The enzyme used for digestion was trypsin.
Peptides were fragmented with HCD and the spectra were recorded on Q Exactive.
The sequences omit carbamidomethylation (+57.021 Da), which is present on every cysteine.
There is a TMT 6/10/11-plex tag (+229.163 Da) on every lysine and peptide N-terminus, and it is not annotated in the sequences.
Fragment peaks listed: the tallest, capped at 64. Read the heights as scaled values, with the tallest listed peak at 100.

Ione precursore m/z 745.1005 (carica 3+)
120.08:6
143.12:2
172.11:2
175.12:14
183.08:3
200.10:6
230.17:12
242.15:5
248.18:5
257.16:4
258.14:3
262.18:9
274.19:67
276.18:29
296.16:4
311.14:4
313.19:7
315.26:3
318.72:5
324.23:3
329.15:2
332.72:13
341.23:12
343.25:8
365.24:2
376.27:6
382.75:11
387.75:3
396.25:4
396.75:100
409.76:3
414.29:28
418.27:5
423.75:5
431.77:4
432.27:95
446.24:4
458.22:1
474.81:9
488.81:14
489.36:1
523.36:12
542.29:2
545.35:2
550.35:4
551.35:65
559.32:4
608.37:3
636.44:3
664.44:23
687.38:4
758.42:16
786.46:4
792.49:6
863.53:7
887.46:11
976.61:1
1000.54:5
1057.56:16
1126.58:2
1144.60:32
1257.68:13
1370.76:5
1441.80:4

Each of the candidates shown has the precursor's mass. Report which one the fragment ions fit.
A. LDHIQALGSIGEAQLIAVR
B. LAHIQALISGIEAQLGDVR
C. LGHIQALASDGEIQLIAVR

(B)

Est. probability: 99%
Fragment matches: 172.11 (int QA-CO), 175.12 (y1), 200.10 (int QA), 230.17 (tag ion), 242.15 (int IQ), 257.16 (y2-NH3), 258.14 (int ISG), 274.19 (y2), 276.18 (b3++), 311.14 (int EAQ-H2O), 313.19 (int IQA), 315.26 (a1), 329.15 (int EAQ), 332.72 (b4++), 343.25 (b1), 387.75 (b5-H2O++), 396.75 (b5++), 414.29 (b2), 423.75 (b6-NH3++), 432.27 (b6++), 446.24 (y4), 488.81 (b7++), 523.36 (a3), 542.29 (y5-NH3), 545.35 (b8++), 551.35 (b3), 559.32 (y5), 608.37 (b10-H2O++), 636.44 (a4), 664.44 (b4), 687.38 (y6), 758.42 (y7), 792.49 (b5), 863.53 (b6), 887.46 (y8), 976.61 (b7), 1000.54 (y9), 1057.56 (y10), 1126.58 (y11-H2O), 1144.60 (y11), 1257.68 (y12), 1370.76 (y13), 1441.80 (y14)